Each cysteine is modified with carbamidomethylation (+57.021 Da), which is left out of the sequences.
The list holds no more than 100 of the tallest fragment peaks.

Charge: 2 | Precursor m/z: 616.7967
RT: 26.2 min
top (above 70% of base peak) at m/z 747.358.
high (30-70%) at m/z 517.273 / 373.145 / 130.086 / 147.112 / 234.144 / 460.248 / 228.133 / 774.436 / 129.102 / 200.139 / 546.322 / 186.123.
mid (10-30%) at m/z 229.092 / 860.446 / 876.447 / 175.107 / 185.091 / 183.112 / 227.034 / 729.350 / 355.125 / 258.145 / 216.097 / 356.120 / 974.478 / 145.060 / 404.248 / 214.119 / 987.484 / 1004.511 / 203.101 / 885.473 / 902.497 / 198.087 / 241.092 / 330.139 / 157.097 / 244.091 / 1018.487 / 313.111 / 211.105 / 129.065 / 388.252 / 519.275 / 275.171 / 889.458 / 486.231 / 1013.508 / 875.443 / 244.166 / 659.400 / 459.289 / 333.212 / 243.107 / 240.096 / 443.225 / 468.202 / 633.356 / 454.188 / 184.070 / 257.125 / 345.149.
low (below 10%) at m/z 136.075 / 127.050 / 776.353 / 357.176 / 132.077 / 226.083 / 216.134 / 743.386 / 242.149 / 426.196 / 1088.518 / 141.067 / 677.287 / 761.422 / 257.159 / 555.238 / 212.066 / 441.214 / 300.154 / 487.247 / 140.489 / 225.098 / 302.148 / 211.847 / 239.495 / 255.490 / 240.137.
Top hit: (+43.01)-TNNLETGPSTR (90%)
PTMs: carbamylation on the N-terminus
Elemental formula: C48H81N17O21
Monoisotopic mass: 1231.5793 Da
Source protein: Villin-1 (VIL1, P09327)
Species: Homo sapiens
Neutral mass: 1231.579 Da
Identified fragments:
460.248: y4
517.273: y5
747.358: y7
860.446: y8
974.478: y9
1088.518: y10
145.060: b1
373.145: b3
486.231: b4
443.225: y4-NH3
729.350: y7-H2O
241.092: b2-H2O
356.120: b3-NH3
345.149: a3
357.176: int NLE

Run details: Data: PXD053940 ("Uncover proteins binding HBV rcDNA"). The sample originates from Homo sapiens. Conditions of this sample: strain: HepG2-NTCP-K7; material: cell extract; time: 5 min; extract: streptavidin bead pull-down, urea elution. The protein sample was treated with trypsin for digestion. Precursors were fragmented using HCD; instrument: Orbitrap Exploris 480.